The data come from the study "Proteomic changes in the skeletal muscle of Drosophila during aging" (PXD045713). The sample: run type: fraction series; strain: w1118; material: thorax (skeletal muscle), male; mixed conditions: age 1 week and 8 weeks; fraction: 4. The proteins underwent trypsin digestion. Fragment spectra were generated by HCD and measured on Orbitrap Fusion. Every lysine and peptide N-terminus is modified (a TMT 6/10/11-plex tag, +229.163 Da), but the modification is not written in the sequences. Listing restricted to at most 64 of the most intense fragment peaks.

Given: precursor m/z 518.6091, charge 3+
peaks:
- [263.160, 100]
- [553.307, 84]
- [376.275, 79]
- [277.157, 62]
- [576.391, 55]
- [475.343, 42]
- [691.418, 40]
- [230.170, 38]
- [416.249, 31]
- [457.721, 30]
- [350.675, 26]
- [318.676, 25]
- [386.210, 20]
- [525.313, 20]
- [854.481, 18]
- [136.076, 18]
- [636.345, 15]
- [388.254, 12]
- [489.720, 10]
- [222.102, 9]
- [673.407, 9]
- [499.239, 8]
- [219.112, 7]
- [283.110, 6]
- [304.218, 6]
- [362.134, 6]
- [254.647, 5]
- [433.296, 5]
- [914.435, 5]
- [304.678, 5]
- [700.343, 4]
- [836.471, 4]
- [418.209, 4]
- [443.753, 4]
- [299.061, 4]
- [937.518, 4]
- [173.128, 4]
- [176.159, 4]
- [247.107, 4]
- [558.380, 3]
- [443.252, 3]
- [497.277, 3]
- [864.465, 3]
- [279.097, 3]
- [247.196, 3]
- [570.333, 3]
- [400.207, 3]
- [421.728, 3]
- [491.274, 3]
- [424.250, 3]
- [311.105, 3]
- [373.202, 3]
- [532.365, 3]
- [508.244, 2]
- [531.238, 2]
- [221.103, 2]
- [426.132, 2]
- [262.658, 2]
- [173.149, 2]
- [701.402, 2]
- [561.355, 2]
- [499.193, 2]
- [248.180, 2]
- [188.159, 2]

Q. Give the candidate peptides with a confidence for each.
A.
  WHM(+15.99)YDTVK (0.99)

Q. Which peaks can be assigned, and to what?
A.
136.076 immonium Y
230.170 cleaved tag
277.157 b_2++
279.097 int. YD
283.110 int. M(+15.99)Y-CO
311.105 int. M(+15.99)Y
350.675 b_3++
376.275 y_1
388.254 a_1
416.249 b_1
426.132 int. M(+15.99)YD
475.343 y_2
489.720 b_5++
497.277 precursor-CH4SO+++
525.313 a_2
531.238 b_6-H2O++
553.307 b_2
558.380 y_3-H2O
576.391 y_3
636.345 b_3-CH4SO
673.407 y_4-H2O
691.418 y_4
700.343 b_3
836.471 y_5-H2O
854.481 y_5
914.435 b_5-CH4SO
937.518 y_6-CH4SO